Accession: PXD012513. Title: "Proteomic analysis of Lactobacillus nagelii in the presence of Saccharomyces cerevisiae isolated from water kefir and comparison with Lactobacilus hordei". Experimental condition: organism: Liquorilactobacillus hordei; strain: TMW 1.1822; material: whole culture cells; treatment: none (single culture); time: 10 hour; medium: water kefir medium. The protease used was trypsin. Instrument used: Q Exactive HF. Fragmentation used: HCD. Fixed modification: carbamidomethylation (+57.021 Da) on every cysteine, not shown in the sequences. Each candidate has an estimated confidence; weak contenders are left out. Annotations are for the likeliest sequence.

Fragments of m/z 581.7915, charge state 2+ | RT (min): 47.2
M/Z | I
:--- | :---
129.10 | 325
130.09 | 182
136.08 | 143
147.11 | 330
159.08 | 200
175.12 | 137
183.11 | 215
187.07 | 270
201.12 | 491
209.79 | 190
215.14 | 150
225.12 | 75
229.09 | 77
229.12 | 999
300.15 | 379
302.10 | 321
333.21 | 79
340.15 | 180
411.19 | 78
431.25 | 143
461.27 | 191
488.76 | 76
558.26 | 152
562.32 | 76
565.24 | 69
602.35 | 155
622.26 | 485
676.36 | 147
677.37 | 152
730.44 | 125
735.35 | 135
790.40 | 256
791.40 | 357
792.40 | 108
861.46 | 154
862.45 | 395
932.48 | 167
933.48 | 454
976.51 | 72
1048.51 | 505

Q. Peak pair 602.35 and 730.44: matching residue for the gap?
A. The separation is 128.09, consistent with lysine (K) at residue mass 128.09.

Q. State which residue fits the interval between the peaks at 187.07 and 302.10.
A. With a residue mass of 115.03, aspartate (D) matches the gap of 115.03.

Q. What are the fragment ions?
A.
129.10	y1-H2O
130.09	y1-NH3
147.11	y1
159.08	a2
187.07	b2
302.10	b3
431.25	y7(2+)
488.76	y8(2+)
602.35	y5
730.44	y6
976.51	y8

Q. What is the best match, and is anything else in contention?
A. GEDMKLDNLK [near certain, 99%]